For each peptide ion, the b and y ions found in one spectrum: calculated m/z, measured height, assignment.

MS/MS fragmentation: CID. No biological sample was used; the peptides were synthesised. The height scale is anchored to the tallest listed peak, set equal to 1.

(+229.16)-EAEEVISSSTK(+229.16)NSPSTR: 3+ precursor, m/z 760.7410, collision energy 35
x=230.629 y=0.150 [y4++]
x=276.167 y=0.020 [y2]
x=331.167 y=0.130 [y6++]
x=359.213 y=0.310 [b1]
x=363.199 y=0.030 [y3]
x=430.250 y=0.190 [b2]
x=460.251 y=0.310 [y4]
x=509.796 y=0.130 [y7++]
x=547.283 y=0.210 [y5]
x=559.292 y=0.390 [b3]
x=560.320 y=0.260 [y8++]
x=603.836 y=0.300 [y9++]
x=647.352 y=0.260 [y10++]
x=661.326 y=0.270 [y6]
x=688.335 y=0.810 [b4]
x=690.868 y=0.600 [y11++]
x=747.410 y=0.580 [y12++]
x=787.404 y=0.820 [b5]
x=796.944 y=0.470 [y13++]
x=810.448 y=0.450 [b11++]
x=861.465 y=0.500 [y14++]
x=867.470 y=0.730 [b12++]
x=900.488 y=0.390 [b6]
x=910.986 y=0.910 [b13++]
x=925.987 y=0.390 [y15++]
x=959.512 y=0.040 [b14++]
x=961.505 y=1.000 [y16++]
x=987.520 y=0.150 [b7]
x=1003.028 y=0.110 [b15++]
x=1018.584 y=0.130 [y7]
x=1053.552 y=0.650 [b16++]
x=1074.552 y=0.030 [b8]
x=1119.632 y=0.110 [y8]
x=1161.584 y=0.030 [b9]
x=1206.664 y=0.090 [y9]
x=1262.631 y=0.020 [b10]
x=1293.696 y=0.090 [y10]
x=1380.728 y=0.140 [y11]
x=1493.812 y=0.060 [y12]
x=1592.880 y=0.030 [y13]

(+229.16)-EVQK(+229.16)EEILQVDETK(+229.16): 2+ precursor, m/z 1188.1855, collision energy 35
x=359.213 y=0.050 [b1]
x=376.276 y=0.170 [y1]
x=458.281 y=0.080 [b2]
x=477.323 y=0.350 [y2]
x=586.340 y=0.080 [b3]
x=606.366 y=0.950 [y3]
x=657.887 y=0.100 [b7++]
x=714.429 y=0.130 [b8++]
x=721.393 y=0.390 [y4]
x=778.458 y=0.220 [b9++]
x=820.461 y=0.390 [y5]
x=827.993 y=0.030 [b10++]
x=885.506 y=0.360 [b11++]
x=895.519 y=0.160 [y11++]
x=943.598 y=0.320 [b4]
x=948.520 y=0.360 [y6]
x=950.027 y=0.160 [b12++]
x=959.549 y=0.140 [y12++]
x=1000.551 y=0.090 [b13++]
x=1009.083 y=0.860 [y13++]
x=1061.604 y=0.600 [y7]
x=1072.640 y=0.570 [b5]
x=1201.683 y=0.550 [b6]
x=1303.731 y=0.370 [y9]
x=1314.767 y=0.610 [b7]
x=1427.851 y=0.550 [b8]
x=1432.773 y=0.230 [y10]
x=1555.910 y=0.440 [b9]
x=1654.978 y=0.330 [b10]
x=1770.005 y=1.000 [b11]
x=1790.031 y=0.120 [y11]
x=1899.047 y=0.260 [b12]
x=1918.090 y=0.040 [y12]
x=2000.095 y=0.070 [b13]

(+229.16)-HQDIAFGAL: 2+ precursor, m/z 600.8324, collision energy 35
x=203.139 y=0.010 [y2]
x=260.160 y=0.020 [y3]
x=362.203 y=0.110 [b4++]
x=367.229 y=0.020 [b1]
x=397.722 y=0.350 [b5++]
x=407.229 y=0.090 [y4]
x=471.256 y=0.230 [b6++]
x=478.266 y=0.040 [y5]
x=495.288 y=0.020 [b2]
x=499.766 y=0.940 [b7++]
x=535.285 y=1.000 [b8++]
x=610.315 y=0.050 [b3]
x=723.399 y=0.130 [b4]
x=794.436 y=0.320 [b5]
x=834.436 y=0.020 [y8]
x=941.504 y=0.100 [b6]
x=998.526 y=0.030 [b7]
x=1069.563 y=0.010 [b8]

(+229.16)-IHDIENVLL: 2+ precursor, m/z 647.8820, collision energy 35
x=245.186 y=0.020 [y2]
x=476.759 y=0.340 [y8++]
x=525.793 y=1.000 [b7++]
x=582.335 y=0.690 [b8++]
x=595.340 y=0.020 [b3]
x=708.424 y=0.030 [b4]
x=837.467 y=0.030 [b5]
x=951.510 y=0.020 [b6]
x=952.510 y=0.010 [y8]
x=1050.578 y=0.050 [b7]

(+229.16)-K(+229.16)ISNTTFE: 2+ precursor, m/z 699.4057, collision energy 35
x=295.129 y=0.040 [y2]
x=451.297 y=0.190 [b4++]
x=501.821 y=0.350 [b5++]
x=552.345 y=1.000 [b6++]
x=587.428 y=0.130 [b1]
x=625.879 y=0.390 [b7++]
x=700.512 y=0.020 [b2]
x=787.544 y=0.030 [b3]
x=811.383 y=0.010 [y7]
x=901.587 y=0.070 [b4]
x=1002.635 y=0.050 [b5]
x=1103.682 y=0.070 [b6]